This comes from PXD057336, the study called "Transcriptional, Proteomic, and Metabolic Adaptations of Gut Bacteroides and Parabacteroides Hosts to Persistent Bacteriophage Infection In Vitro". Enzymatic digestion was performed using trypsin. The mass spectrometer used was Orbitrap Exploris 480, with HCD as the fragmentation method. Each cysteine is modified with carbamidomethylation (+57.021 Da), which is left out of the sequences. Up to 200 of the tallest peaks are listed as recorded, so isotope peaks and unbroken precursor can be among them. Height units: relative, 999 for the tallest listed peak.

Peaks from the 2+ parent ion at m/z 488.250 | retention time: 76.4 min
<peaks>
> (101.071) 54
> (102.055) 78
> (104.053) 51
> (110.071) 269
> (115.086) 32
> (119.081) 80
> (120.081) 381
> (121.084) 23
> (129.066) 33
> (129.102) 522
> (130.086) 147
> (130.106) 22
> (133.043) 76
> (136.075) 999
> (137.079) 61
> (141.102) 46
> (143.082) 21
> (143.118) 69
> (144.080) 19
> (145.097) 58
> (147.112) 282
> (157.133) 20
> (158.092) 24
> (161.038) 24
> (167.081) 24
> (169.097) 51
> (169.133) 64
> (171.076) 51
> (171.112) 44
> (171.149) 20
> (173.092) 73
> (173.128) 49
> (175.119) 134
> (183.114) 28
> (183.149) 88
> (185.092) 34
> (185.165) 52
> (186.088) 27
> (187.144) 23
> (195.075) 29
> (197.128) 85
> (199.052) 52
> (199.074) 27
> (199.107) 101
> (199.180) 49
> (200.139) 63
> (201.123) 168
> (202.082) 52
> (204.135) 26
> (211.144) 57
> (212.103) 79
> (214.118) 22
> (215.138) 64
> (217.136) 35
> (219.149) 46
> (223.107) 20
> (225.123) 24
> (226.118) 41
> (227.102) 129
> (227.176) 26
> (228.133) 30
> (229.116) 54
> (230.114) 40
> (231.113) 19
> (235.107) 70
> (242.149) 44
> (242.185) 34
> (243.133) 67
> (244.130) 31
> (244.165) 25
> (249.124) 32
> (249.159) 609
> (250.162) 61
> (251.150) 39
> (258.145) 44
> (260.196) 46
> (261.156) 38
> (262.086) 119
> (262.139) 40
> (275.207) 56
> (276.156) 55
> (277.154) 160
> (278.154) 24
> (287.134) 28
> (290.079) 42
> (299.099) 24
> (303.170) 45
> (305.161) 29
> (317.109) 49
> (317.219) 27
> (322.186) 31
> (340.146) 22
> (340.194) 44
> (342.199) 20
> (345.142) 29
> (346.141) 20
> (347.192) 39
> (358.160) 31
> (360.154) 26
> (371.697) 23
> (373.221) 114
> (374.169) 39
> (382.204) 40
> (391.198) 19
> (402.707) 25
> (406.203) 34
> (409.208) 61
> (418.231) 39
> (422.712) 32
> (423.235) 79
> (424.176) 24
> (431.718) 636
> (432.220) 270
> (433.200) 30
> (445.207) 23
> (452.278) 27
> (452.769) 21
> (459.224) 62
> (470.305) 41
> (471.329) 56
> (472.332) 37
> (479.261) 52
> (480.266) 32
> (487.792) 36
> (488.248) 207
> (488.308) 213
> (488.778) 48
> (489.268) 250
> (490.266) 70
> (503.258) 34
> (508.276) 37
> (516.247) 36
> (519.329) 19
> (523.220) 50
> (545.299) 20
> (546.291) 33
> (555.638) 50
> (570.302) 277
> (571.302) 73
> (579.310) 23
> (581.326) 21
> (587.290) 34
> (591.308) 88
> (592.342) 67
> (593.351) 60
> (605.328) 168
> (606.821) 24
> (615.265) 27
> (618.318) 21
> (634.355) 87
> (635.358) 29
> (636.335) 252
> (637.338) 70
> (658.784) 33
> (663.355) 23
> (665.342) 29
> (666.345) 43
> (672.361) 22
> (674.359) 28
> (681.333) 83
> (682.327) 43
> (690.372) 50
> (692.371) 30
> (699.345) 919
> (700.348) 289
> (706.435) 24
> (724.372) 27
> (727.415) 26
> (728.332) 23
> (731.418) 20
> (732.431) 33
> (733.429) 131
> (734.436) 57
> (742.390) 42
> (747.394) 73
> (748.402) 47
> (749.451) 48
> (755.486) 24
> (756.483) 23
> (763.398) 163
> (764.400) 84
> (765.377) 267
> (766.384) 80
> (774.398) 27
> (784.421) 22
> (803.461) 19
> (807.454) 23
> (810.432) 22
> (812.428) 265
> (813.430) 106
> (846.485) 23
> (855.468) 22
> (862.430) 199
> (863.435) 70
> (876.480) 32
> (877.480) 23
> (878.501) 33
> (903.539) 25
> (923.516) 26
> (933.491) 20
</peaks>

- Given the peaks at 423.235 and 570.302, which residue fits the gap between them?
  The spacing of 147.067 matches phenylalanine (F), whose residue mass is 147.068.

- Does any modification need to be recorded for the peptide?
  Nope.

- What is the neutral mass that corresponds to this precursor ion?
  M = (m/z − 1.00728) × 2 = 974.485 Da.

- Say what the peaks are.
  {"175.12": "y1 +R", "322.19": "y2 +F", "423.24": "y3 +T", "570.30": "y4 +F", "699.35": "y5 +E", "812.43": "y6 +L", "277.15": "b2 +YL", "158.09": "y1-NH3", "305.16": "y2-NH3", "681.33": "y5-H2O", "249.16": "a2", "488.25": "precursor²⁺", "102.06": "immonium E", "120.08": "immonium F", "136.08": "immonium Y", "121.08": "immonium F+i", "137.08": "immonium Y+i", "250.16": "a2+i", "278.15": "b2+i", "571.30": "y4+i", "700.35": "y5+i", "813.43": "y6+i"}

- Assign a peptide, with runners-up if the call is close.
  1. YLEFTFR - 98%
Apparently also in the isolation window: CEPNKLDELLHPVFDK (4+), giving y1 147.11, y2 262.14, b2 290.08, y3 409.21, y4 508.28, y5 605.33, y6 742.39, y7 855.47